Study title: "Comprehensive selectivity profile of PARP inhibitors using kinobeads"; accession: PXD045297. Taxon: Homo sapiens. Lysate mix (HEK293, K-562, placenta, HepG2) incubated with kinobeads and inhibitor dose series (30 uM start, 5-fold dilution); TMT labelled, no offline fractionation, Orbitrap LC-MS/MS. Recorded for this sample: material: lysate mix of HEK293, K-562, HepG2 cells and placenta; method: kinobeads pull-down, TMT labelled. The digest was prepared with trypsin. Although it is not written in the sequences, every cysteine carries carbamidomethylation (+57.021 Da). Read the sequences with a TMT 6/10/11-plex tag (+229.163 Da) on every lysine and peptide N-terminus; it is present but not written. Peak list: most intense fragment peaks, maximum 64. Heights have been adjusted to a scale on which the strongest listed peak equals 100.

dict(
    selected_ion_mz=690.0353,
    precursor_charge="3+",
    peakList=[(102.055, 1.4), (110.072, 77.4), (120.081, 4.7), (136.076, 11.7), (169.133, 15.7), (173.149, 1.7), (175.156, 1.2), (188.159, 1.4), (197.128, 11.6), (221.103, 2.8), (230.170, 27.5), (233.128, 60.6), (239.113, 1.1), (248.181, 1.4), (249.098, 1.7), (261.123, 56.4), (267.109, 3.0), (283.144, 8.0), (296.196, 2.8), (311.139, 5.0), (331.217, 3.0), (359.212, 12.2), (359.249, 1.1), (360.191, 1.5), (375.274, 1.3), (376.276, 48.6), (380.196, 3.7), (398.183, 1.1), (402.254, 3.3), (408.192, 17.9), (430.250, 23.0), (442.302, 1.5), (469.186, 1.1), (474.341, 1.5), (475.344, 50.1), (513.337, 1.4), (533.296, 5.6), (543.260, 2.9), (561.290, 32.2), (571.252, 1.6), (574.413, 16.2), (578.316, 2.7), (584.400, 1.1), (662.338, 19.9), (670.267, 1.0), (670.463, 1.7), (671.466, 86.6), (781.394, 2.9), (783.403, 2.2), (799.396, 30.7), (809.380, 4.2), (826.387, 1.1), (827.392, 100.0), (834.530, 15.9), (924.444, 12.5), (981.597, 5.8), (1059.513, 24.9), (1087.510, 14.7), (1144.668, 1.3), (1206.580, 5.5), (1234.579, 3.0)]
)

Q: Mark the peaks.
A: [(102.055, "immonium E"), (110.072, "immonium H"), (120.081, "immonium F"), (136.076, "immonium Y"), (169.133, "PV-CO internal"), (197.128, "PV internal"), (230.170, "tag ion"), (233.128, "PY-CO internal"), (239.113, "EH-CO internal"), (249.098, "EH-H2O internal"), (261.123, "PY internal"), (267.109, "EH internal"), (283.144, "YF-CO internal"), (296.196, "PVV internal"), (311.139, "YF internal"), (331.217, "a1"), (359.212, "b1"), (359.249, "y1-NH3"), (360.191, "YPV internal"), (376.276, "y1"), (398.183, "HPY internal"), (402.254, "a2"), (408.192, "PYF internal"), (430.250, "b2"), (469.186, "AMEH internal"), (475.344, "y2"), (533.296, "a3"), (561.290, "b3"), (571.252, "PYFY internal"), (574.413, "y3"), (671.466, "y4"), (799.396, "a5"), (809.380, "b5-H2O"), (827.392, "b5"), (834.530, "y5"), (924.444, "b6"), (981.597, "y6"), (1059.513, "a7"), (1087.510, "b7"), (1144.668, "y7"), (1206.580, "a8"), (1234.579, "b8")]

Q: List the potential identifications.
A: EAMEHPYFYPVVK
Confidence in the match: very high

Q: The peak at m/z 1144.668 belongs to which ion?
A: The ion y7 accounts for m/z 1144.668: the last 7 residues (YFYPVVK), charge 1+.

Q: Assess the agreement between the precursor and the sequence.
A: Referenced to the computed m/z of 690.0374, the error is -3.1 ppm.

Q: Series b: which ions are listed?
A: b1, b2, b3, b5, b6, b7 and b8.

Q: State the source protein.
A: Casein kinase II subunit alpha' (CSNK2A2, P19784), residues 318 to 330.